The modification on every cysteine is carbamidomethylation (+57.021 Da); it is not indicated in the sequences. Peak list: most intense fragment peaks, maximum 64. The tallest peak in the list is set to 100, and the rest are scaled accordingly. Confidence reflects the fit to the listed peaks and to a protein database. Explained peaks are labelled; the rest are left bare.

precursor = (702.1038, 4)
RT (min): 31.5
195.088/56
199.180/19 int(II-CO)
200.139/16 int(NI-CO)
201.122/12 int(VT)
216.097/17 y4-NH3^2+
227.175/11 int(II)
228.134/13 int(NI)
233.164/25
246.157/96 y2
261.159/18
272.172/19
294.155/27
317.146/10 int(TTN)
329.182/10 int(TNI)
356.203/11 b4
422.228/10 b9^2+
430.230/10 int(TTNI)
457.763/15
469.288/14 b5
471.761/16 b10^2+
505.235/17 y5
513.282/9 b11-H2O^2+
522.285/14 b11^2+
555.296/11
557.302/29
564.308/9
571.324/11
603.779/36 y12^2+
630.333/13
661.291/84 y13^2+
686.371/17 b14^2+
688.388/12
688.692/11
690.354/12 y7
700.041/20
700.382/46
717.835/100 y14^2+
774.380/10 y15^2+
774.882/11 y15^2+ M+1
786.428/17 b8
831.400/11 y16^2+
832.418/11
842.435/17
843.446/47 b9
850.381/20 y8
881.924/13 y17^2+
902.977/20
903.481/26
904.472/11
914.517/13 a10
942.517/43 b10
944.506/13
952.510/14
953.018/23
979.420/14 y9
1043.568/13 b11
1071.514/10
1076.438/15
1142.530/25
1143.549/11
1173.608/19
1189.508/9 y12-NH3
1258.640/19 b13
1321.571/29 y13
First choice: AAGRLPGYGVTTNIIN(+0.98)GGLECGKGSDAR, 0.99
Mods: deamidation on N16; Calculated monoisotopic mass: 2804.3875 Da; Error: -0.5 ppm; Share of listed intensity explained: 60%; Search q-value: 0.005; Protein match: chitinase (GSMUA_190570.1, A0A804IH58); Order not fixed by the main ion series: A1-R4, P6-Y8, G17-L19, G22-K23, G24-D26, A27-R28

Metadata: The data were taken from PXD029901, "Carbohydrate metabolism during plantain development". The sample under study is from Musa AAB Group. Sample conditions: material: fruit pulp; extract: phenol extraction, ammonium acetate precipitation, tryptic digest. Proteins were subjected to digestion with trypsin. Instrument of acquisition: Q Exactive.